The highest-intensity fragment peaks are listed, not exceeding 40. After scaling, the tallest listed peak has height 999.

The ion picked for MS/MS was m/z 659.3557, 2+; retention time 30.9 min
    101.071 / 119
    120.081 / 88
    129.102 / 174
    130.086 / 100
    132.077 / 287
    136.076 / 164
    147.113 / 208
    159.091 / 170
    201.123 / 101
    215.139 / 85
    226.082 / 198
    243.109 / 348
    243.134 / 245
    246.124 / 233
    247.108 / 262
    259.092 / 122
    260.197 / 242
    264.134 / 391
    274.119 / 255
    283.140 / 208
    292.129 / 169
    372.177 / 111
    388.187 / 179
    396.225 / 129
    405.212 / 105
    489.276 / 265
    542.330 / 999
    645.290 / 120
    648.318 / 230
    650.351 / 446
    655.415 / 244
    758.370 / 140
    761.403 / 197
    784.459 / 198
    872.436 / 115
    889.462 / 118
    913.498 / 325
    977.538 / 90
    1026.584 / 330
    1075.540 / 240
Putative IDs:
1) QYLEELPGQLK	99%
Calculated monoisotopic mass: 1316.6976 Da
Error: -0.6 ppm
Share of listed intensity explained: 66%
Cleavages seen: 7 of 10
Source protein: Glutathione S-transferase Mu 3 (GSTM3, P21266)
Position in protein: 130-140
Precursor neutral mass: 1316.697 Da
Residues the ladder does not order: Q1-Y2, P7-Q9
Annotation: 542.330 = y(5) | 650.351 = precursor-H2O^2+ | 264.134 = a(2) | 1026.584 = y(9) | 913.498 = y(8) | 274.119 = b(2)-H2O | 243.134 = int. LE | 655.415 = y(6) | 260.197 = y(2) | 147.113 = y(1) | 283.140 = int. PGQ | 784.459 = y(7) | 388.187 = b(3)-NH3 | 129.102 = y(1)-H2O | 292.129 = b(2) | 136.076 = Imm-Y | 758.370 = b(6)-H2O | 396.225 = int. LPGQ | 259.092 = int. EE | 645.290 = b(5)-H2O | 101.071 = a(1) | 372.177 = int. LEE | 405.212 = b(3) | 130.086 = y(1)-NH3 | 215.139 = int. LE-CO

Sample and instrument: The sample was taken from Homo sapiens. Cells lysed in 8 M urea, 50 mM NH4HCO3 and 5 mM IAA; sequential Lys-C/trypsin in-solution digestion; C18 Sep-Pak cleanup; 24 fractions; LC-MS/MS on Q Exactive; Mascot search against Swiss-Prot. The sample: run type: fraction series; strain: Hep3B; material: cells; health: hepatocellular carcinoma; method: Q Exactive, data-dependent LC-MS/MS; fraction: fraction 2. Peptides were fragmented with HCD.